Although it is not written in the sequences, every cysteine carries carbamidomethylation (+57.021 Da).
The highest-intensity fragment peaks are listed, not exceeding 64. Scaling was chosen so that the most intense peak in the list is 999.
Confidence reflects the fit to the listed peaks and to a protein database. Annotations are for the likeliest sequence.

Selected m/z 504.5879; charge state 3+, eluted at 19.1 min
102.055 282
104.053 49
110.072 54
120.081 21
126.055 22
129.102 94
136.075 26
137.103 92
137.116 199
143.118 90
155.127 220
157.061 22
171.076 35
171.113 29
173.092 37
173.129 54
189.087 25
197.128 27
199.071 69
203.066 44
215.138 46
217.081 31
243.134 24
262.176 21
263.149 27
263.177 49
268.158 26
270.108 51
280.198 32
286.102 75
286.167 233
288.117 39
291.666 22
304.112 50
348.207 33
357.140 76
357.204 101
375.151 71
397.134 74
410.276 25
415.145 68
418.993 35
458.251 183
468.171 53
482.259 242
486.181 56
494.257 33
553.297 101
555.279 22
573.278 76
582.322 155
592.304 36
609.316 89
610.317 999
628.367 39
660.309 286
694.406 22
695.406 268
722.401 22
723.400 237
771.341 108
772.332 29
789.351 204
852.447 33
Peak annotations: y1 +K(+8.01) = 155.127; y2 +M = 286.167; y3 +A = 357.204; y4 +T = 458.251; y5 +D = 573.278; y6 +S = 660.309; y7 +E = 789.351; b2 +LR(+10.01) = 280.198; b4 +SD = 482.259; b5 +A = 553.297; b6 +G = 610.317; b7 +L = 723.400; b8 +E = 852.447; y1-H2O = 137.116; y2-H2O = 268.158; y7-H2O = 771.341; y7-NH3 = 772.332; b2-NH3 = 263.177; b6-H2O = 592.304; a6 = 582.322; a7 = 695.406; int. GL-CO = 143.118; int. GL = 171.113; int. TA = 173.092; int. ES-CO = 189.087; int. ES-H2O = 199.071; int. SD = 203.066; int. LE-CO = 215.138; int. ES = 217.081; int. LE = 243.134; int. DTA-H2O = 270.108; int. SDT-H2O = 286.102; int. DTA = 288.117; int. SDT = 304.112; int. SDTA = 375.151; immonium E = 102.055; immonium M = 104.053
Assignment: LR(+10.01)SDAGLESDTAMK(+8.01) (confidence 99%)
Modified residues: a heavy SILAC label on R2 and a heavy SILAC label on K14; Elemental formula: C48[13C]12H104N12[15N]6O24S; Precursor mass error: +0.2 ppm; Share of listed intensity explained: 81%; Cleavages seen: 11 of 13; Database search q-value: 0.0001; Protein match: Nucleolar RNA helicase 2 (DDX21, Q9NR30); Residues: 5-18; Neutral mass: 1510.742 Da

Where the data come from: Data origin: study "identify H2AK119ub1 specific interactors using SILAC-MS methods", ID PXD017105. Source species: Homo sapiens. SILAC-labelled 293T nuclear extract; pull-down with biotinylated H2A or H2AK119ub1 mononucleosomes on streptavidin beads; light and heavy eluates combined, in-gel digested; nano-LC-MS/MS on Easy nLC 1000 with Q Exactive. The sample: strain: HEK293T; material: nuclear extract pull-down; extract: mononucleosome pull-down, in-gel digest; bait: H2AK119ub1 mononucleosome and unmodified H2A mononucleosome mixed. The proteins had been digested by trypsin. MS2 spectra: HCD, acquired on Q Exactive.